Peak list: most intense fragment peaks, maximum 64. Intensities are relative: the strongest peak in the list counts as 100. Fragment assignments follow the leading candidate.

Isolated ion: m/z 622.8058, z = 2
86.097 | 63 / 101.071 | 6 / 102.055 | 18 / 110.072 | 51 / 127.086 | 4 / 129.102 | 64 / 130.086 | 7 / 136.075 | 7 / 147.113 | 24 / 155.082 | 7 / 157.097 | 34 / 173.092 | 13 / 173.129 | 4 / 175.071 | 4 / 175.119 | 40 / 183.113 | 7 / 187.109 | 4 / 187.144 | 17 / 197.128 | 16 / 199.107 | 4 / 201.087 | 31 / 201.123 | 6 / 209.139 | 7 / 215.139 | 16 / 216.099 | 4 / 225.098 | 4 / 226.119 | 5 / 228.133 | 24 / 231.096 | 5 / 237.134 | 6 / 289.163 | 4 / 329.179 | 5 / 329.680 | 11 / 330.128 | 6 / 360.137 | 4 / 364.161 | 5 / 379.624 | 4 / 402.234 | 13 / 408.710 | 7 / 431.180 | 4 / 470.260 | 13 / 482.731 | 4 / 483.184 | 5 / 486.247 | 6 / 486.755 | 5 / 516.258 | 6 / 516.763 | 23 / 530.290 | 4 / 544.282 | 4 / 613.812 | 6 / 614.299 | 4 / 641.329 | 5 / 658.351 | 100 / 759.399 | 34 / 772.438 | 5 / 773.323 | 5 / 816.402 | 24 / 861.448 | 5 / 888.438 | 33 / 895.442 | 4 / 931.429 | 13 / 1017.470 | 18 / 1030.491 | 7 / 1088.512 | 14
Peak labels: 175.119 [y1 +R], 658.351 [y6], 329.680 [y6²⁺], 759.399 [y7 +T], 888.438 [y8 +E], 1017.470 [y9 +E], 1088.512 [y10 +A], 157.097 [b2 +GV], 228.133 [b3 +A], 641.329 [y6-NH3], 129.102 [a2], 614.299 [precursor-NH3²⁺], 127.086 [internal-PG-CO], 155.082 [internal-PG], 173.092 [internal-AE-CO], 187.144 [internal-TL-CO], 197.128 [internal-TL-H2O], 199.107 [internal-TP], 201.087 [internal-AE], 215.139 [internal-TL], 231.096 [internal-ET], 330.128 [internal-AEE], 360.137 [internal-EET], 86.097 [imm L/I], 102.055 [imm E]
Proposed sequence: GVAEETPGTLDR - probable, 90%
Chemical formula: C51H85N15O21
Calculated mass: 1243.6044 Da
Error: -5.9 ppm
Backbone bonds with an ion: 6 of 11
Species: Toxoplasma gondii

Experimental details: Origin (species): Toxoplasma gondii GT1. Digestion was done with trypsin. Instrument for these spectra: Q Exactive Plus.